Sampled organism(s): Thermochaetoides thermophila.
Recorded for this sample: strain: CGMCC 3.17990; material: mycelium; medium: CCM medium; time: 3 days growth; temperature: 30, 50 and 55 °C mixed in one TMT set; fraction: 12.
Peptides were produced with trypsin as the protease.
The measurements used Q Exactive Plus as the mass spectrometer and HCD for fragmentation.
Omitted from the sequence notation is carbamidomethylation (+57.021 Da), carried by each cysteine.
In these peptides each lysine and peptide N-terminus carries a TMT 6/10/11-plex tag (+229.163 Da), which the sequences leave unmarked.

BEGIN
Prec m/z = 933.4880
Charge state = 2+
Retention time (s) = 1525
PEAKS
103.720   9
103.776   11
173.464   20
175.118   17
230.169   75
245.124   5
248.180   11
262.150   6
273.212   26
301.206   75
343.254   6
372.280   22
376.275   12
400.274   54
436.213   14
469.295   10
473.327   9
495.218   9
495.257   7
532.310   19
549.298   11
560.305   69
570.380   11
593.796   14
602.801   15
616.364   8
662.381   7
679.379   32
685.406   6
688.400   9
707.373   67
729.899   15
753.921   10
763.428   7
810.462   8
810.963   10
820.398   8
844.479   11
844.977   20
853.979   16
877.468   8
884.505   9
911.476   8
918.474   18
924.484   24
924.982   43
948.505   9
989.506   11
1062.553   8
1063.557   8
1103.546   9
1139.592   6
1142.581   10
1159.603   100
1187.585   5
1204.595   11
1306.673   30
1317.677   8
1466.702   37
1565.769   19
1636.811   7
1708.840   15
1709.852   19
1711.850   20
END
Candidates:
#1 AVCFPNANTIISSSR [99%]
PTMs: only the fixed ones; Molecular formula: C77[13C]4H133N22[15N]O25S; Theoretical neutral mass: 1864.9668 Da; Cleavages seen: 13 of 14; From protein: Putative ubiquitin binding protein (CTHT_0004050, G0RZS8); Precursor neutral mass: 1864.961 Da
Ions assigned: 175.12 = y1 | 230.17 = cleaved tag | 245.12 = y2-NH3 | 262.15 = y2 | 273.21 = a1 | 301.21 = b1 | 372.28 = a2 | 400.27 = b2 | 436.21 = y4 | 532.31 = a3 | 549.30 = y5 | 560.31 = b3 | 662.38 = y6 | 679.38 = a4 | 707.37 = b4 | 763.43 = y7 | 877.47 = y8 | 918.47 = b6 | 924.48 = parent-H2O^2 | 924.98 = parent-NH3^2 | 948.51 = y9 | 989.51 = b7 | 1062.55 = y10 | 1063.56 = y10 iso1 | 1103.55 = b8 | 1142.58 = y11-NH3 | 1159.60 = y11 | 1204.60 = b9 | 1306.67 = y12 | 1317.68 = b10 | 1466.70 = y13 | 1565.77 = y14